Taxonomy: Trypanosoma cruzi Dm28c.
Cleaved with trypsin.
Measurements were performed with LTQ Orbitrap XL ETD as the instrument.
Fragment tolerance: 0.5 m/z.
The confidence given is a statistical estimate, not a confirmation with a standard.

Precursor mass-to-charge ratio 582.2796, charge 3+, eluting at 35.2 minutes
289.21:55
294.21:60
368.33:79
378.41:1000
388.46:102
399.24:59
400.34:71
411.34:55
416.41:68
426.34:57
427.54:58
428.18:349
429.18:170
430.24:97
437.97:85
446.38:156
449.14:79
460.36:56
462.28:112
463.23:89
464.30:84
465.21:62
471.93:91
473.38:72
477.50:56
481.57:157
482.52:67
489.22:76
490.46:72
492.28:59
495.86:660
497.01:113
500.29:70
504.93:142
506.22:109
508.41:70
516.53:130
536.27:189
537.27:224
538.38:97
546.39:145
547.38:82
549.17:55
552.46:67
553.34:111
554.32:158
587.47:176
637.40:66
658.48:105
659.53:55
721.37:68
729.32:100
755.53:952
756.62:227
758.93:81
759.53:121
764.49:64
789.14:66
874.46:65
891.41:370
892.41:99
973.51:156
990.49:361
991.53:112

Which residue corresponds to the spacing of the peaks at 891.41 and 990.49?
The gap is 99.08, which matches valine (V), residue mass 99.07.

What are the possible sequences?
FADANEENVPAAQVNR
Probability: 99%

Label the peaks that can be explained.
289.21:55 y2
294.21:60 y5++
368.33:79 ?
378.41:1000 y7++
388.46:102 y3
399.24:59 ?
400.34:71 ?
411.34:55 ?
416.41:68 ?
426.34:57 ?
427.54:58 ?
428.18:349 y8++
429.18:170 ?
430.24:97 ?
437.97:85 ?
446.38:156 b8++
449.14:79 ?
460.36:56 ?
462.28:112 ?
463.23:89 ?
464.30:84 ?
465.21:62 ?
471.93:91 ?
473.38:72 ?
477.50:56 ?
481.57:157 ?
482.52:67 ?
489.22:76 ?
490.46:72 ?
492.28:59 ?
495.86:660 b9++
497.01:113 ?
500.29:70 ?
504.93:142 ?
506.22:109 ?
508.41:70 ?
516.53:130 y4
536.27:189 ?
537.27:224 ?
538.38:97 ?
546.39:145 ?
547.38:82 ?
549.17:55 ?
552.46:67 ?
553.34:111 ?
554.32:158 ?
587.47:176 y5
637.40:66 ?
658.48:105 y6
659.53:55 y6 M+1
721.37:68 ?
729.32:100 ?
755.53:952 y7
756.62:227 y7 M+1
758.93:81 ?
759.53:121 ?
764.49:64 ?
789.14:66 ?
874.46:65 b8-NH3
891.41:370 b8
892.41:99 b8 M+1
973.51:156 b9-NH3
990.49:361 b9
991.53:112 b9 M+1

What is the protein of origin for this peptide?
Uncharacterized protein (TCDM_10537, V5D2Y5), residues 295 to 310.

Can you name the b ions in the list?
b8 and b9.

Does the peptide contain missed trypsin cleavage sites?
No, none.